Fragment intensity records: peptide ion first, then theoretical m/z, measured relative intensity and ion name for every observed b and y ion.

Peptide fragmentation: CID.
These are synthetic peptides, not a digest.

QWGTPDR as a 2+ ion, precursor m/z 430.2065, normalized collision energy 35
productMz=175.119; int=2.2; ion=y1
productMz=244.627; int=0.4; ion=y4²⁺
productMz=273.138; int=0.1; ion=y5²⁺
productMz=290.146; int=1.1; ion=y2
productMz=315.145; int=7.7; ion=b2
productMz=366.177; int=0.4; ion=y6²⁺
productMz=372.167; int=0.7; ion=b3
productMz=387.199; int=100.0; ion=y3
productMz=473.214; int=1.3; ion=b4
productMz=488.246; int=2.7; ion=y4
productMz=545.268; int=21.1; ion=y5
productMz=570.267; int=0.1; ion=b5
productMz=685.294; int=1.3; ion=b6
productMz=731.347; int=0.5; ion=y6

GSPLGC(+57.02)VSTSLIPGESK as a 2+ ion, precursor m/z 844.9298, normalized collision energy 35
productMz=355.198; int=1.0; ion=b4
productMz=363.187; int=0.5; ion=y3
productMz=412.219; int=0.6; ion=b5
productMz=420.209; int=1.1; ion=y4
productMz=517.262; int=100.0; ion=y5
productMz=559.309; int=0.2; ion=y11²⁺
productMz=572.250; int=2.2; ion=b6
productMz=630.346; int=9.3; ion=y6
productMz=639.324; int=0.3; ion=y12²⁺
productMz=667.835; int=1.2; ion=y13²⁺
productMz=671.318; int=4.4; ion=b7
productMz=724.377; int=0.1; ion=y14²⁺
productMz=743.430; int=2.6; ion=y7
productMz=758.350; int=4.2; ion=b8
productMz=772.903; int=44.2; ion=y15²⁺
productMz=816.419; int=1.6; ion=y16²⁺
productMz=830.462; int=6.1; ion=y8
productMz=859.398; int=1.3; ion=b9
productMz=931.509; int=11.0; ion=y9
productMz=946.430; int=1.8; ion=b10
productMz=1018.542; int=15.6; ion=y10
productMz=1059.514; int=4.6; ion=b11
productMz=1117.610; int=7.0; ion=y11
productMz=1172.598; int=75.2; ion=b12
productMz=1269.651; int=1.5; ion=b13
productMz=1277.641; int=3.4; ion=y12
productMz=1326.672; int=0.4; ion=b14
productMz=1334.662; int=7.7; ion=y13
productMz=1447.746; int=0.8; ion=y14
productMz=1455.715; int=4.3; ion=b15
productMz=1542.747; int=1.2; ion=b16

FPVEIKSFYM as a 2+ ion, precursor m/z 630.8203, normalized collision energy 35
productMz=245.128; int=16.6; ion=b2
productMz=313.122; int=23.9; ion=y2
productMz=338.162; int=0.3; ion=y5²⁺
productMz=344.197; int=9.7; ion=b3
productMz=357.713; int=0.2; ion=b6²⁺
productMz=401.229; int=0.7; ion=b7²⁺
productMz=459.225; int=0.9; ion=y7²⁺
productMz=460.190; int=4.3; ion=y3
productMz=473.239; int=19.1; ion=b4
productMz=508.760; int=7.0; ion=y8²⁺
productMz=547.222; int=15.9; ion=y4
productMz=556.295; int=14.8; ion=b9²⁺
productMz=557.286; int=100.0; ion=y9²⁺
productMz=586.324; int=28.5; ion=b5
productMz=675.317; int=25.2; ion=y5
productMz=714.419; int=9.9; ion=b6
productMz=788.401; int=38.5; ion=y6
productMz=801.451; int=4.7; ion=b7
productMz=917.444; int=53.3; ion=y7
productMz=948.519; int=21.7; ion=b8
productMz=1016.512; int=48.9; ion=y8
productMz=1111.582; int=24.6; ion=b9
productMz=1113.565; int=5.5; ion=y9

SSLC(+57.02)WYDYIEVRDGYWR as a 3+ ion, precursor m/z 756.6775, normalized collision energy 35
productMz=288.155; int=1.0; ion=b3
productMz=291.145; int=0.1; ion=y4²⁺
productMz=361.198; int=0.6; ion=y2
productMz=426.709; int=1.3; ion=y6²⁺
productMz=448.186; int=3.5; ion=b4
productMz=476.243; int=3.6; ion=y7²⁺
productMz=524.262; int=0.4; ion=y3
productMz=540.765; int=3.9; ion=y8²⁺
productMz=581.283; int=2.4; ion=y4
productMz=597.307; int=4.1; ion=y9²⁺
productMz=634.265; int=3.2; ion=b5
productMz=678.838; int=10.4; ion=y10²⁺
productMz=696.310; int=1.2; ion=y5
productMz=736.352; int=24.7; ion=y11²⁺
productMz=786.861; int=0.5; ion=b12²⁺
productMz=797.329; int=1.3; ion=b6
productMz=817.884; int=63.8; ion=y12²⁺
productMz=852.411; int=0.3; ion=y6
productMz=872.885; int=0.6; ion=b14²⁺
productMz=910.923; int=100.0; ion=y13²⁺
productMz=912.356; int=23.8; ion=b7
productMz=951.480; int=0.8; ion=y7
productMz=954.417; int=0.6; ion=b15²⁺
productMz=990.939; int=81.7; ion=y14²⁺
productMz=1047.457; int=17.3; ion=b16²⁺
productMz=1047.481; int=17.3; ion=y15²⁺
productMz=1075.419; int=0.5; ion=b8
productMz=1080.522; int=0.1; ion=y8
productMz=1090.997; int=0.6; ion=y16²⁺
productMz=1188.503; int=0.7; ion=b9
productMz=1317.546; int=0.3; ion=b10
productMz=1356.670; int=0.2; ion=y10
productMz=1416.614; int=0.2; ion=b11
productMz=1907.827; int=0.1; ion=b15

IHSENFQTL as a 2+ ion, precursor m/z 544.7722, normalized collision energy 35
productMz=233.150; int=31.0; ion=y2
productMz=234.116; int=3.9; ion=b4²⁺
productMz=251.150; int=6.4; ion=b2
productMz=291.138; int=0.1; ion=b5²⁺
productMz=338.182; int=0.8; ion=b3
productMz=361.208; int=6.3; ion=y3
productMz=364.672; int=0.9; ion=b6²⁺
productMz=428.701; int=7.7; ion=b7²⁺
productMz=467.225; int=2.2; ion=b4
productMz=479.225; int=100.0; ion=b8²⁺
productMz=488.230; int=0.4; ion=y8²⁺
productMz=508.277; int=4.6; ion=y4
productMz=581.268; int=8.5; ion=b5
productMz=622.320; int=1.5; ion=y5
productMz=728.336; int=16.0; ion=b6
productMz=751.362; int=0.4; ion=y6
productMz=838.394; int=3.3; ion=y7
productMz=856.395; int=65.3; ion=b7
productMz=957.442; int=12.8; ion=b8
productMz=975.453; int=0.3; ion=y8

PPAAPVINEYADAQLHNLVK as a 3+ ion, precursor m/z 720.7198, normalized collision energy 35
productMz=237.158; int=0.3; ion=y4²⁺
productMz=246.181; int=4.8; ion=y2
productMz=266.150; int=5.6; ion=b3
productMz=305.687; int=0.9; ion=y5²⁺
productMz=337.187; int=20.7; ion=b4
productMz=359.265; int=3.2; ion=y3
productMz=362.229; int=4.3; ion=y6²⁺
productMz=426.259; int=0.3; ion=y7²⁺
productMz=434.240; int=0.8; ion=b5
productMz=461.777; int=22.0; ion=y8²⁺
productMz=473.308; int=24.0; ion=y4
productMz=519.291; int=21.2; ion=y9²⁺
productMz=533.308; int=25.3; ion=b6
productMz=554.809; int=7.7; ion=y10²⁺
productMz=610.367; int=44.8; ion=y5
productMz=636.341; int=21.4; ion=y11²⁺
productMz=646.392; int=36.7; ion=b7
productMz=700.862; int=4.8; ion=y12²⁺
productMz=723.451; int=0.2; ion=y6
productMz=757.884; int=9.2; ion=y13²⁺
productMz=760.435; int=20.3; ion=b8
productMz=814.426; int=6.3; ion=y14²⁺
productMz=844.426; int=40.9; ion=b16²⁺
productMz=851.510; int=22.9; ion=y7
productMz=863.960; int=3.9; ion=y15²⁺
productMz=889.478; int=66.7; ion=b9
productMz=901.447; int=32.8; ion=b17²⁺
productMz=912.486; int=100.0; ion=y16²⁺
productMz=922.547; int=21.6; ion=y8
productMz=948.005; int=27.7; ion=y17²⁺
productMz=957.989; int=66.0; ion=b18²⁺
productMz=983.523; int=42.3; ion=y18²⁺
productMz=1007.523; int=83.5; ion=b19²⁺
productMz=1032.050; int=24.1; ion=y19²⁺
productMz=1037.574; int=35.8; ion=y9
productMz=1052.541; int=10.5; ion=b10
productMz=1108.611; int=30.5; ion=y10
productMz=1123.578; int=8.5; ion=b11
productMz=1238.605; int=22.3; ion=b12
productMz=1271.674; int=11.7; ion=y11
productMz=1309.642; int=3.4; ion=b13
productMz=1400.717; int=1.1; ion=y12
productMz=1437.701; int=2.4; ion=b14
productMz=1514.760; int=1.8; ion=y13
productMz=1550.785; int=2.6; ion=b15
productMz=1687.844; int=0.3; ion=b16

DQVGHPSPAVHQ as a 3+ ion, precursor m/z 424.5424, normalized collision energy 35
productMz=147.076; int=1.0; ion=y1
productMz=192.106; int=0.2; ion=y3²⁺
productMz=244.093; int=20.0; ion=b2
productMz=269.124; int=0.1; ion=b5²⁺
productMz=276.150; int=2.1; ion=y5²⁺
productMz=284.135; int=0.5; ion=y2
productMz=343.161; int=6.7; ion=b3
productMz=361.167; int=2.9; ion=b7²⁺
productMz=368.193; int=9.9; ion=y7²⁺
productMz=383.204; int=1.0; ion=y3
productMz=400.183; int=0.3; ion=b4
productMz=409.693; int=0.7; ion=b8²⁺
productMz=436.722; int=2.2; ion=y8²⁺
productMz=445.212; int=0.1; ion=b9²⁺
productMz=454.241; int=0.6; ion=y4
productMz=465.233; int=29.2; ion=y9²⁺
productMz=494.746; int=0.1; ion=b10²⁺
productMz=514.767; int=100.0; ion=y10²⁺
productMz=537.242; int=2.5; ion=b5
productMz=551.294; int=5.2; ion=y5
productMz=563.275; int=3.5; ion=b11²⁺
productMz=578.797; int=0.2; ion=y11²⁺
productMz=634.294; int=0.1; ion=b6
productMz=638.326; int=0.2; ion=y6
productMz=721.326; int=0.3; ion=b7
productMz=735.378; int=3.4; ion=y7
productMz=872.437; int=0.1; ion=y8
productMz=889.416; int=0.1; ion=b9
productMz=988.485; int=0.1; ion=b10

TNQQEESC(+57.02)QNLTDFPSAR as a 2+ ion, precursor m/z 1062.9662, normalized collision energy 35
productMz=333.188; int=2.0; ion=y3
productMz=344.156; int=1.0; ion=b3
productMz=430.241; int=93.5; ion=y4
productMz=472.215; int=3.8; ion=b4
productMz=577.309; int=100.0; ion=y5
productMz=601.258; int=5.2; ion=b5
productMz=692.336; int=43.8; ion=y6
productMz=698.320; int=0.8; ion=y12²⁺
productMz=730.300; int=9.7; ion=b6
productMz=762.841; int=0.8; ion=y13²⁺
productMz=793.384; int=79.7; ion=y7
productMz=817.332; int=4.7; ion=b7
productMz=891.392; int=8.1; ion=y15²⁺
productMz=906.468; int=22.0; ion=y8
productMz=955.421; int=22.7; ion=y16²⁺
productMz=977.363; int=5.9; ion=b8
productMz=1020.511; int=33.1; ion=y9
productMz=1105.422; int=8.7; ion=b9
productMz=1148.569; int=17.7; ion=y10
productMz=1219.464; int=11.4; ion=b10
productMz=1308.600; int=21.4; ion=y11
productMz=1332.548; int=39.9; ion=b11
productMz=1395.632; int=44.8; ion=y12
productMz=1433.596; int=15.0; ion=b12
productMz=1524.675; int=23.0; ion=y13
productMz=1548.623; int=54.1; ion=b13
productMz=1653.717; int=12.2; ion=y14
productMz=1695.692; int=51.1; ion=b14
productMz=1781.776; int=4.9; ion=y15
productMz=1792.744; int=1.9; ion=b15
productMz=1879.776; int=2.3; ion=b16
productMz=1950.813; int=6.8; ion=b17

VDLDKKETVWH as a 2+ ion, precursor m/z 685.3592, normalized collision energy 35
productMz=215.103; int=2.8; ion=b2
productMz=286.158; int=0.4; ion=b5²⁺
productMz=328.187; int=2.6; ion=b3
productMz=336.161; int=0.2; ion=y5²⁺
productMz=342.156; int=22.5; ion=y2
productMz=400.208; int=0.7; ion=y6²⁺
productMz=441.224; int=4.6; ion=y3
productMz=443.214; int=15.0; ion=b4
productMz=464.256; int=23.2; ion=y7²⁺
productMz=465.251; int=0.2; ion=b8²⁺
productMz=514.785; int=2.7; ion=b9²⁺
productMz=521.769; int=8.5; ion=y8²⁺
productMz=542.272; int=11.4; ion=y4
productMz=571.309; int=5.0; ion=b5
productMz=578.311; int=100.0; ion=y9²⁺
productMz=607.824; int=6.2; ion=b10²⁺
productMz=635.825; int=11.8; ion=y10²⁺
productMz=671.315; int=15.7; ion=y5
productMz=699.404; int=5.8; ion=b6
productMz=799.410; int=31.8; ion=y6
productMz=828.446; int=7.7; ion=b7
productMz=927.505; int=26.8; ion=y7
productMz=929.494; int=7.5; ion=b8
productMz=1028.562; int=33.5; ion=b9
productMz=1042.532; int=7.5; ion=y8
productMz=1155.616; int=2.3; ion=y9
productMz=1214.642; int=57.9; ion=b10
productMz=1270.643; int=0.2; ion=y10

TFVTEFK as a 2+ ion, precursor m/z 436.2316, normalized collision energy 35
productMz=147.113; int=0.4; ion=y1
productMz=249.123; int=38.3; ion=b2
productMz=294.181; int=7.4; ion=y2
productMz=312.174; int=0.4; ion=y5²⁺
productMz=348.192; int=6.8; ion=b3
productMz=385.708; int=1.7; ion=y6²⁺
productMz=423.224; int=1.8; ion=y3
productMz=449.239; int=0.7; ion=b4
productMz=524.271; int=20.2; ion=y4
productMz=578.282; int=2.1; ion=b5
productMz=623.340; int=100.0; ion=y5
productMz=725.350; int=0.5; ion=b6
productMz=770.408; int=2.3; ion=y6